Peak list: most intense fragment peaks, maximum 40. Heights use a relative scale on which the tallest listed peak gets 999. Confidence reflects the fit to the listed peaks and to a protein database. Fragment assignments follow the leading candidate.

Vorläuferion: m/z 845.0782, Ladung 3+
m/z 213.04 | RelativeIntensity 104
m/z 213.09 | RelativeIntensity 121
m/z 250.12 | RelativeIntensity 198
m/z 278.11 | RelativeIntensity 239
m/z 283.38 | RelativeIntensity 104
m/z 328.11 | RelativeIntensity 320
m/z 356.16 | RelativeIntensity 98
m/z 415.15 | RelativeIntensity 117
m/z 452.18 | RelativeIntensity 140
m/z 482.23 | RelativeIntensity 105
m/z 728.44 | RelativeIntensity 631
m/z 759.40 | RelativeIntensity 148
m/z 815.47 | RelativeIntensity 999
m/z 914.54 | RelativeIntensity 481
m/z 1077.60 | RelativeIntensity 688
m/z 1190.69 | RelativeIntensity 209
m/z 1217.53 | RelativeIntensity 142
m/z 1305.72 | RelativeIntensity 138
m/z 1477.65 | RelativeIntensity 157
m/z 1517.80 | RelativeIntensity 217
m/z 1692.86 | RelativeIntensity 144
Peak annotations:
  728.44 y6
  815.47 y7 +S
  914.54 y8 +V
  1077.60 y9 +Y
  1190.69 y10 +I
  1305.72 y11 +D
  1517.80 y13 +PD
  759.40 y13^2
  452.18 b4
  213.09 int PD
  250.12 int NY-28
  278.11 int NY
  328.11 int PDD
  415.15 int SPDD
First choice: SSNYNYLSSPDDIYVSPSQIKR
Conf.: 0.90
Alternative assignments: -
PTMs: none
Theoretical neutral mass: 2532.2132 Da
Precursor error: -0.2 ppm
Share of listed intensity explained: 84%
Protein: Transcription termination factor Rho (rho, Q8KFQ8)
Species: Chlorobaculum tepidum
Order not fixed by the main ion series: S1-Y4, N5-S9, P10-D11, P17-R22

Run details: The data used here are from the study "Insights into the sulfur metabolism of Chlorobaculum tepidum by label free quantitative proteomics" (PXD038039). The sample was taken from Chlorobaculum tepidum TLS. Sample conditions: material: extracellular sulfur globules; time: 20 hours post incubation. Digestion protease: trypsin. For these spectra the fragmentation method was HCD.